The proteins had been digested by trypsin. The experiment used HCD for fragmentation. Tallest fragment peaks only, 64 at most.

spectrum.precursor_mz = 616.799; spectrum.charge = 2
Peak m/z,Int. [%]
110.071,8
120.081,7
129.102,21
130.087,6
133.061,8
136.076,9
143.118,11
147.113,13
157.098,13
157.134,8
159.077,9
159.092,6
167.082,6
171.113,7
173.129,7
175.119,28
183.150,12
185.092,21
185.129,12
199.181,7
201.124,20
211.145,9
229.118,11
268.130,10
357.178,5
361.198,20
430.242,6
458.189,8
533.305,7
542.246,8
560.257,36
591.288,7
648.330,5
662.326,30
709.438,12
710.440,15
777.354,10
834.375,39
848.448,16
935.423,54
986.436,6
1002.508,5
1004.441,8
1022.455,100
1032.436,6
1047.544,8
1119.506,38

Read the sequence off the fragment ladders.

Precursor m/z = 616.799, charge = 2+, neutral mass = 1231.583 Da.

The y series goes from the C-terminus, and its starting value is water plus a proton (19.018):
y1 175.119: +156.101 = R
y2 361.198: +186.079 = W
y4 591.288: +230.090 = a mass that would fit E + T, or M + V
y5 662.326: +71.038 = A
y6 777.354: +115.028 = D
y7 834.375: +57.021 = G
y8 935.423: +101.048 = T
y9 1022.455: +87.032 = S
y10 1119.506: +97.051 = P
Remaining mass between the last y ion and MH+: 113.08 = L/I

These steps get as far as LPSTGDA<230.090>WR, leaving the gaps open. Each L may be isoleucine.

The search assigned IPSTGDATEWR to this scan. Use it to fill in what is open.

The gap of 230.090 is TE, calculated 230.090.
The whole peptide comes to 1231.583 Da, against 1231.583 measured.

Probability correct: 99%
Annotation: 157.098 internal PS-CO | 159.077 internal TG | 159.092 Imm-W | 167.082 internal PS-H2O | 175.119 y1 | 183.150 a2 | 185.092 internal PS | 211.145 b2 | 361.198 y2 | 458.189 internal PSTGD | 560.257 y10^2+ | 591.288 y4 | 662.326 y5 | 777.354 y6 | 834.375 y7 | 935.423 y8 | 1004.441 y9-H2O | 1022.455 y9 | 1119.506 y10